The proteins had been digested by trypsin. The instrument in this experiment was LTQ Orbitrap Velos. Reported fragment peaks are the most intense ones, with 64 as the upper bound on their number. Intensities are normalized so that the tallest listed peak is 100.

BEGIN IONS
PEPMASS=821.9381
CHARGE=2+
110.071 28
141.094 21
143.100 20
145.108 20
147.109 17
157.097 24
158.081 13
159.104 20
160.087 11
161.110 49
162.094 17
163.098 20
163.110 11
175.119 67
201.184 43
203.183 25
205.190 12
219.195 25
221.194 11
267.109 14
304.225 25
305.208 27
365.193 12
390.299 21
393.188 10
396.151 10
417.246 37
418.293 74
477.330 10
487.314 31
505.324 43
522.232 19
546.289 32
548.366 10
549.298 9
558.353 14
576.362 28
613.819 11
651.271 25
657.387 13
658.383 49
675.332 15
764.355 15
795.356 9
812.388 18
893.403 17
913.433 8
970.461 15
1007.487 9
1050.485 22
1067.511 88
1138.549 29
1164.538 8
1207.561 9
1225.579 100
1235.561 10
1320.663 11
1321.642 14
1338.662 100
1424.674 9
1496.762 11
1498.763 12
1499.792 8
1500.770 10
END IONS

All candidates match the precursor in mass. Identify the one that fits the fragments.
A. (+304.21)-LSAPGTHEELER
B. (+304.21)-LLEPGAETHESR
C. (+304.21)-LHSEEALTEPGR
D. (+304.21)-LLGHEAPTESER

Answer: A
b and y ion matches: 15 for A, 3 for B, 3 for C and 3 for D.

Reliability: very high
Ions assigned:
- 175.119: y1
- 417.246: y3
- 546.289: y4
- 675.332: y5
- 812.388: y6
- 913.433: y7
- 970.461: y8
- 1067.511: y9
- 1138.549: y10
- 1225.579: y11
- 418.293: b1
- 505.324: b2
- 576.362: b3
- 549.298: b8^2+
- 613.819: b9^2+
- 795.356: y6-NH3
- 1050.485: y9-NH3
- 1207.561: y11-H2O
- 487.314: b2-H2O
- 558.353: b3-H2O
- 390.299: a1
- 477.330: a2
- 548.366: a3
- 267.109: internal HE
- 393.188: internal PGTH
- 396.151: internal HEE
- 522.232: internal PGTHE
- 651.271: internal PGTHEE
- 110.071: immonium H